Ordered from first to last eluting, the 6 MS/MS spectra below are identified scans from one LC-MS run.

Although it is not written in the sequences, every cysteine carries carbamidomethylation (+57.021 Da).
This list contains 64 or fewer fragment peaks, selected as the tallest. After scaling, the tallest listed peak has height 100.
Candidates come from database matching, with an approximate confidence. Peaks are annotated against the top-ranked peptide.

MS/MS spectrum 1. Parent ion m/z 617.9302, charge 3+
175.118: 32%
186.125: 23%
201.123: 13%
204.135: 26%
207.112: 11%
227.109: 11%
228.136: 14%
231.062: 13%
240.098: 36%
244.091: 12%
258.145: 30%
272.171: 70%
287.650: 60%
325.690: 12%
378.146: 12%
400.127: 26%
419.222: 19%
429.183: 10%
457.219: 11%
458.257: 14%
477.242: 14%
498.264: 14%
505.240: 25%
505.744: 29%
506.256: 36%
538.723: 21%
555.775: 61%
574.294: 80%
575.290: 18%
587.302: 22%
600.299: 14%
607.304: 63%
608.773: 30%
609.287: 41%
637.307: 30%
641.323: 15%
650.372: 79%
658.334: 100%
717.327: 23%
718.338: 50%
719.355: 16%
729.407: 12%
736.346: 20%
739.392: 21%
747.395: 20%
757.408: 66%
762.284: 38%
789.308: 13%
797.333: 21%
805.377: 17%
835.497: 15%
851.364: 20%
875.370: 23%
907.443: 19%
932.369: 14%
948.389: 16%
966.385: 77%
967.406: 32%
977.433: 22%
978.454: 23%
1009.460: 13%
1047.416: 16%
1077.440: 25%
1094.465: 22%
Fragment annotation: y1 +R (175.118) | y5 (477.242) | y6 +P (574.294) | y6(2+) (287.650) | y8 +GS (718.338) | y9 +S (805.377) | y11 +GD (977.433) | b7 (762.284) | b8 +L (875.370) | b10 +GD (1047.416) | b2-NH3 (227.109) | b8-H2O(2+) (429.183) | int(GLG) (228.136)
Peptide call: SREGDCGLGDSGSPGTSGR - probable

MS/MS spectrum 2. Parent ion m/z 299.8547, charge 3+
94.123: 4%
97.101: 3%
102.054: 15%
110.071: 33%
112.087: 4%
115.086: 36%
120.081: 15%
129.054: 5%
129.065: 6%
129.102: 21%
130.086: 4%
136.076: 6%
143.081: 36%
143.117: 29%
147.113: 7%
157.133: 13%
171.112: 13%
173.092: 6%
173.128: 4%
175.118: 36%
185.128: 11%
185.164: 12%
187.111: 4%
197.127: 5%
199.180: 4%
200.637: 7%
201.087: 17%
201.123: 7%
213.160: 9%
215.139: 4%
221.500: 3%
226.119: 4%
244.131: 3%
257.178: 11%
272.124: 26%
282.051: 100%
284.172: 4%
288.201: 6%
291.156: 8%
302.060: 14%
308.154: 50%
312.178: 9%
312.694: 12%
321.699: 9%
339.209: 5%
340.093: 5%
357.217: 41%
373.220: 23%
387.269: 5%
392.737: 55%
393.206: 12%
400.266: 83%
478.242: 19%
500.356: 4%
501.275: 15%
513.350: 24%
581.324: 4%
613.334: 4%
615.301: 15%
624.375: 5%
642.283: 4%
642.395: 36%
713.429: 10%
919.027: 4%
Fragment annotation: y1 +R (175.118) | y3 +PK (400.266) | y3(2+) (200.637) | y4 +I (513.350) | y4(2+) (257.178) | y5 +E (642.395) | y5(2+) (321.699) | y6 +A (713.429) | y6(2+) (357.217) | y7(2+) +A (392.737) | b2 +IA (185.128) | y5-H2O (624.375) | y5-H2O(2+) (312.694) | a2 (157.133) | int(AAE) (272.124) | immonium E (102.054) | immonium R-NH3 (112.087)
Peptide call: IAAEIPKR - secure

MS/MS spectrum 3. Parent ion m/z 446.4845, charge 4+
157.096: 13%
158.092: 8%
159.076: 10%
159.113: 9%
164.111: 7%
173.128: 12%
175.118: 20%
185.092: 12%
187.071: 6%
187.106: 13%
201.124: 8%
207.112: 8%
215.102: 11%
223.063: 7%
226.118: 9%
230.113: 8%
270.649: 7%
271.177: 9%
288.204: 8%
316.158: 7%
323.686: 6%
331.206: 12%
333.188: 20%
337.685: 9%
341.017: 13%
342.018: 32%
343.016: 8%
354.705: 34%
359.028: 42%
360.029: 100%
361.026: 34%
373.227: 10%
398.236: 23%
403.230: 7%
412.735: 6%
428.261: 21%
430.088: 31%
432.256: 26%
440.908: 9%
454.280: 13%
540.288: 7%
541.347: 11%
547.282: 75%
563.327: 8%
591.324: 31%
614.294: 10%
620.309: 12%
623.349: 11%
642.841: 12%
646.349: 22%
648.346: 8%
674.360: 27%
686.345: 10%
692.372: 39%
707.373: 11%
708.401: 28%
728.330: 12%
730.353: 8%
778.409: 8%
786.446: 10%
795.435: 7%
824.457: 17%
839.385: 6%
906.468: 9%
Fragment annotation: y1 +R (175.118) | y3 +GV (331.206) | y5 +PL (541.347) | y5(2+) (271.177) | y8 +PGE (824.457) | y8(2+) (412.735) | y12(2+) (642.841) | y13(2+) +V (692.372) | b2 +VD (215.102) | y1-NH3 (158.092) | a2 (187.106)
Peptide call: VDANVSVHHPGEPLGVR - probable
Further peaks fit a co-eluting peptide: RVTAYTVDVTGR (3+), giving y3 (333.188) | b4 (428.261) | y4 (432.256) | y5 (547.282) | b5 (591.324) | y6 (646.349) | b8 (906.468)

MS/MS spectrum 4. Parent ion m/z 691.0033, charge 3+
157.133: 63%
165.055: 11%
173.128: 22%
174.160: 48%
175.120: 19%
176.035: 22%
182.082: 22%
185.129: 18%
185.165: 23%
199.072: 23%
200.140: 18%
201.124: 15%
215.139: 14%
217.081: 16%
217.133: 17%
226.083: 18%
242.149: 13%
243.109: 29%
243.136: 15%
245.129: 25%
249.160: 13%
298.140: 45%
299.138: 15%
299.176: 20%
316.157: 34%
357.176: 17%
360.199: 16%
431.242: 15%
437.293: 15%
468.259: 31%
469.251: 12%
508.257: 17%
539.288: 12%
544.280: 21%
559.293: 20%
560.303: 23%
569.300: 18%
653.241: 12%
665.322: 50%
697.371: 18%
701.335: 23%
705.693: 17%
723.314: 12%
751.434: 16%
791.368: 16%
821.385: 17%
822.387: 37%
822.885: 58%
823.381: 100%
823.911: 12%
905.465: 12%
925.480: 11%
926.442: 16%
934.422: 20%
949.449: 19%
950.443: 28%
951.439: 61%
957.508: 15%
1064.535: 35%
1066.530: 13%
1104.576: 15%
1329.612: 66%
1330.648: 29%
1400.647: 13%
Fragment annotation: y4 (468.259) | y5 +T (569.300) | y6 +Q (697.371) | y8 +FI (957.508) | y11 +PDC (1329.612) | y11(2+) (665.322) | y12 +A (1400.647) | y14(2+) +PF (822.885) | b2 +AI (185.129) | b3 +N (299.176) | a2 (157.133) | y14(2+) 13C (823.381)
Peptide call: AINQPFAPDCFIQTPSHK - secure

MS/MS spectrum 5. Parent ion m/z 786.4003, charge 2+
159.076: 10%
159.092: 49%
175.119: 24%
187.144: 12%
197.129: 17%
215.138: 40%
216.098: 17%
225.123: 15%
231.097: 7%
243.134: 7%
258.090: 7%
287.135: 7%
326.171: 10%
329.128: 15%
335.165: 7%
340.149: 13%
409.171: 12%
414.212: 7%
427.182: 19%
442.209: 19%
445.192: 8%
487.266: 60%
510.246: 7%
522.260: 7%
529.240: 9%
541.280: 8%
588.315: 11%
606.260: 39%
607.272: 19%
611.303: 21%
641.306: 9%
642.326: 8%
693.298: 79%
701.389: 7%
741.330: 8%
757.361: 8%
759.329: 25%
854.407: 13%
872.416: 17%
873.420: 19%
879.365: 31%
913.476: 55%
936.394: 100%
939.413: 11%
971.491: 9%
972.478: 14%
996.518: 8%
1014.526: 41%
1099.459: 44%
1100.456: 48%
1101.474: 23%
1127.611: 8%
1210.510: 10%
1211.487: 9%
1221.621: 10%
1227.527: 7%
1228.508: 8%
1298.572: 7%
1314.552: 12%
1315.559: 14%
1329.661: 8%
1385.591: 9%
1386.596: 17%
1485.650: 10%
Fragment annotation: y4 (487.266) | y5 +T (588.315) | y6 +I (701.389) | y8 +PD (913.476) | y9 +T (1014.526) | y10 +I (1127.611) | y12 +DS (1329.661) | b2 +EL (243.134) | b4 +DS (445.192) | y9-H2O (996.518) | b2-H2O (225.123) | b3-H2O (340.149) | b4-H2O (427.182) | b6-H2O (641.306) | a2 (215.138) | int(PDI) (326.171) | int(TPGW) (442.209) | immonium W (159.092)
Peptide call: ELDSITPDITPGWK - secure
Further peaks fit a co-eluting peptide: LTESPCALVASQYGWSGNMER (3+), giving y1 (175.119) | y6 (693.298) | b7 (759.329) | b8 (872.416) | y8 (936.394) | b9 (971.491) | y9 (1099.459) | y10 (1227.527) | y11 (1314.552) | y12 (1385.591)

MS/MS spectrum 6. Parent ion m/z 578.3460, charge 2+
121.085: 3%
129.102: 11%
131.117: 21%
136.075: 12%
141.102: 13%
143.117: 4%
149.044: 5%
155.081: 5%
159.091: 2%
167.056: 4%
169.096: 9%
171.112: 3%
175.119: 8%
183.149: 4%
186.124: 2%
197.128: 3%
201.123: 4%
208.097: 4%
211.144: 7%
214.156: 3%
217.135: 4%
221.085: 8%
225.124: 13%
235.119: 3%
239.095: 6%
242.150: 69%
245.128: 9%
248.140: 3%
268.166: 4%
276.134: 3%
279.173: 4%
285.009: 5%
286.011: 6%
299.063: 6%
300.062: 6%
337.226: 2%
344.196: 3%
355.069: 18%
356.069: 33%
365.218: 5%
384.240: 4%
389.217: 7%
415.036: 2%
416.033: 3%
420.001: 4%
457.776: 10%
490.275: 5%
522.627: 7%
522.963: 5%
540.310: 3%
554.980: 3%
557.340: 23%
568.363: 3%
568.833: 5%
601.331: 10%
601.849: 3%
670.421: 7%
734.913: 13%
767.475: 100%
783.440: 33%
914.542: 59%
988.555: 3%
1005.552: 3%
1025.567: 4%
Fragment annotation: y1 +R (175.119) | y5 (557.340) | y5(2+) (279.173) | y6 +L (670.421) | y7 +P (767.475) | y7(2+) (384.240) | y8 +F (914.542) | y8(2+) (457.776) | b2 +LQ (242.150) | b3 +F (389.217) | y5-NH3 (540.310) | y9-NH3 (1025.567) | b2-NH3 (225.124) | a2 (214.156) | int(PL-CO) (183.149) | int(PL) (211.144) | int(FP-CO) (217.135) | int(FP) (245.128) | int(QF-CO) (248.140) | int(QF) (276.134)
Peptide call: LQFPLPTALR - secure

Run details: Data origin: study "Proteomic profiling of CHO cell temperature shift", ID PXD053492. Biological source: Cricetulus griseus. Cells were lysed in RIPA buffer with sonication, then digested with trypsin by semi-automated SP3. Peptides were separated by nano C18 reversed-phase LC with a 150 min gradient and analysed by Orbitrap DDA (top 20 HCD) in positive mode. Recorded for this sample: strain: CHO-K1 (monoclonal antibody producing); material: cells; medium: SFM-II; treatment: temperature shift to 31 °C. The protease used was trypsin. Setup: Orbitrap Eclipse, HCD.